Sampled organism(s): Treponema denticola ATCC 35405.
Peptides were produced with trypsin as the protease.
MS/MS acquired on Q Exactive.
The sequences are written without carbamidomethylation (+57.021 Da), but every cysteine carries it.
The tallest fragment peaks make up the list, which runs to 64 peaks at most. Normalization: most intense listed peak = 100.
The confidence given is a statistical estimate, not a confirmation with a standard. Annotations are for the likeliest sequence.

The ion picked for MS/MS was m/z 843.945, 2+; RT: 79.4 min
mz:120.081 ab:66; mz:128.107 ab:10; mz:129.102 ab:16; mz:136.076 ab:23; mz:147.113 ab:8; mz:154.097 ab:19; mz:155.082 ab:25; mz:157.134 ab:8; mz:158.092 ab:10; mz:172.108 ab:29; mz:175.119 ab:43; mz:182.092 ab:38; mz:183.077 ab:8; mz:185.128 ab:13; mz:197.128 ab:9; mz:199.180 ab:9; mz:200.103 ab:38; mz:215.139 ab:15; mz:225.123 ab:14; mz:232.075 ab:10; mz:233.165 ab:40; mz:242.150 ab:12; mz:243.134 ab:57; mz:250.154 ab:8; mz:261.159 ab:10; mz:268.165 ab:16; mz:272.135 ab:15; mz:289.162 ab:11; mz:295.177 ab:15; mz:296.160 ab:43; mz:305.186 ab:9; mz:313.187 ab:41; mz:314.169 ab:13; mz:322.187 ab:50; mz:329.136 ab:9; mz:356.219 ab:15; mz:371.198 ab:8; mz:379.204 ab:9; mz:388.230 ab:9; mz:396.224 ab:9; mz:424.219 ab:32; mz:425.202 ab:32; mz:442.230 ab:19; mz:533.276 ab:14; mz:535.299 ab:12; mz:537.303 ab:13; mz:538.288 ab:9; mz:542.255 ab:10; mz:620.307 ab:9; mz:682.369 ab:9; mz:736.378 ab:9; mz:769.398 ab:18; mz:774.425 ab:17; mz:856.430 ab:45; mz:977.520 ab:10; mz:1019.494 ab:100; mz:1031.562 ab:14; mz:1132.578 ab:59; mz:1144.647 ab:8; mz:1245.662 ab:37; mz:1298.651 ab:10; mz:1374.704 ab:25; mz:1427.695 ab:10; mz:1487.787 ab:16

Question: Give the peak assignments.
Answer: 175.119: y1 +R, 289.162: y2 +N, 388.230: y3 +V, 535.299: y4 +F, 682.369: y5 +F, 769.398: y6 +S, 856.430: y7 +S, 1019.494: y8 +Y, 1132.578: y9 +I, 1245.662: y10 +L, 1374.704: y11 +E, 1487.787: y12 +L, 200.103: b2 +QA, 313.187: b3 +L, 442.230: b4 +E, 158.092: y1-NH3, 272.135: y2-NH3, 182.092: b2-H2O, 183.077: b2-NH3, 295.177: b3-H2O, 296.160: b3-NH3, 424.219: b4-H2O, 425.202: b4-NH3, 537.303: b5-H2O, 538.288: b5-NH3, 172.108: a2, 157.134: AL-CO internal, 185.128: AL internal, 215.139: LE-CO internal, 225.123: LE-H2O internal, 243.134: LE internal, 314.169: ALE internal, 356.219: LEL internal, 120.081: immonium F, 136.076: immonium Y

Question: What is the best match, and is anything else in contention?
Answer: QALELIYSSFFVNR (99%)

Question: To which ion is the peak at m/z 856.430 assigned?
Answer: The ion y7 gives the peak at m/z 856.430; it corresponds to the last 7 residues (SSFFVNR), charge 1+.

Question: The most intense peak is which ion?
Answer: m/z 1019.494 is labelled y8, which refers to the last 8 residues (YSSFFVNR), charge 1+.

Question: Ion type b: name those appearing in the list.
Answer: b2, b3 and b4.